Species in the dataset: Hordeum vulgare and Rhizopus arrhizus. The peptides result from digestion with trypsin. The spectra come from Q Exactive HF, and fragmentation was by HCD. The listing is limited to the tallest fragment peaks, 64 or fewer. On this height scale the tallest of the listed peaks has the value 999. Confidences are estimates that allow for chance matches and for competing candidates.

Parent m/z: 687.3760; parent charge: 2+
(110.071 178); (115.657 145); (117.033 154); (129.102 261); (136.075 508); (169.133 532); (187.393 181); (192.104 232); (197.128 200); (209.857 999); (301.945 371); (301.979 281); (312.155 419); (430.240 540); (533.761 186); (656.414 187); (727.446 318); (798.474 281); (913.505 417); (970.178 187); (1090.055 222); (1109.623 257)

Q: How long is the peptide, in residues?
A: Number of residues: 13.

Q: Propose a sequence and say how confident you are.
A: YTPVDAALIPTGR - 99%

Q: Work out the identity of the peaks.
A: 136.08 = imm. Y, 312.16 = PVD internal, 430.24 = y4, 656.41 = y6, 727.45 = y7, 798.47 = y8, 913.51 = y9, 1109.62 = y11

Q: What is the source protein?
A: Aldose 1-epimerase (LOC123407790, A0A8I6YK25, Hordeum vulgare), residues 221 to 233.

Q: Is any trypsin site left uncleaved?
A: Missed cleavages: none.